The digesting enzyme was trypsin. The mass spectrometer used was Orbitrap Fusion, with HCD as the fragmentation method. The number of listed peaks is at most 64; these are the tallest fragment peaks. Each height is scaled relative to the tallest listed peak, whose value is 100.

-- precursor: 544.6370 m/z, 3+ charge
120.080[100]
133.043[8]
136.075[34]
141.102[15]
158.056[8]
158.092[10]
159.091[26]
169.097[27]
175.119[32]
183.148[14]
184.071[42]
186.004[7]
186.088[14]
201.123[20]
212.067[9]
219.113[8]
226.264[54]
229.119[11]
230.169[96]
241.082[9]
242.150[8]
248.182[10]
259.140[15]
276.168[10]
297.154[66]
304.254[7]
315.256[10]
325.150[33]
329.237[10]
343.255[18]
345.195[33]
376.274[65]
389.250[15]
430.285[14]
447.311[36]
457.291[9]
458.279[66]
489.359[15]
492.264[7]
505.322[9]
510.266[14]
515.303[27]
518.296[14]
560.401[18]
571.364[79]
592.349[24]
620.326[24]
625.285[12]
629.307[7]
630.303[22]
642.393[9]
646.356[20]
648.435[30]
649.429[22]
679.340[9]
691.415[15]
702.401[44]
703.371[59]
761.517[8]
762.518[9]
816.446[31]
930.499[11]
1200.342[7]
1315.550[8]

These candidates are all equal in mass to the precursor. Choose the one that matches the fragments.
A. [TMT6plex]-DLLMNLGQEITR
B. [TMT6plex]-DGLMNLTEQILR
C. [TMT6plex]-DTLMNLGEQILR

Candidate A. The counts of b and y ions that match are 12 for A, 4 for B and 2 for C.

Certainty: very strong
Annotated peaks: y1 at 175.119 | y2 at 276.168 | y3 at 389.250 | y4 at 518.296 | y5 at 646.356 | y6 at 703.371 | y8 at 930.499 | b1 at 345.195 | b2 at 458.279 | b3 at 571.364 | b4 at 702.401 | b5 at 816.446 | y1-NH3 at 158.092 | y2-NH3 at 259.140 | a2 at 430.285 | cleaved tag at 230.169